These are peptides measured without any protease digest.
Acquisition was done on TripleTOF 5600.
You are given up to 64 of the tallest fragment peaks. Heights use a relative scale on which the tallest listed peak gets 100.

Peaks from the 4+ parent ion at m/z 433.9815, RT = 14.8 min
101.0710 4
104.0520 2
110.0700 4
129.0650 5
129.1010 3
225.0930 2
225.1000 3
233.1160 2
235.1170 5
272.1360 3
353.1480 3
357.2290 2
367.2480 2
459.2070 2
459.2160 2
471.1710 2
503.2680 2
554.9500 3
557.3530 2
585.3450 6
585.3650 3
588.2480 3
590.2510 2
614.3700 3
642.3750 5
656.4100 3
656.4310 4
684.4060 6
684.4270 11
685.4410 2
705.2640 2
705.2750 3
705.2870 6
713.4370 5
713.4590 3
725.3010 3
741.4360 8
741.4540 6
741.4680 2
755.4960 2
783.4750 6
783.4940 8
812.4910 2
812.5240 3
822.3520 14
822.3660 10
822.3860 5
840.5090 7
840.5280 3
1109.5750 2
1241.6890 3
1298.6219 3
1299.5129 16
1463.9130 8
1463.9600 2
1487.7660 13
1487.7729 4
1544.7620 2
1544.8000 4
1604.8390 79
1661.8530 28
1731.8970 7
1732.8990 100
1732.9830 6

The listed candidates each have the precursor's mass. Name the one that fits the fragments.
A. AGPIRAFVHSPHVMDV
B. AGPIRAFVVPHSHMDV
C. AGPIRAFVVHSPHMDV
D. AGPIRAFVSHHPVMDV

It is B, AGPIRAFVVPHSHMDV.

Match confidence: 99%
Fragment annotation:
101.07 → a2
104.05 → M immonium
110.07 → H immonium
129.07 → b2
233.12 → y2
367.25 → internal PIR
459.21 → internal PHSH
471.17 → internal SHMD
503.27 → y13+++
585.35 → internal PIRAF
588.25 → y5
590.25 → internal PHSHM
684.43 → internal PIRAFV
685.44 → internal PIRAFV isotope
705.28 → internal PHSHMD
713.44 → b7
725.30 → y6
812.49 → b8
822.35 → y7
1604.84 → y14
1661.85 → y15
1732.90 → precursor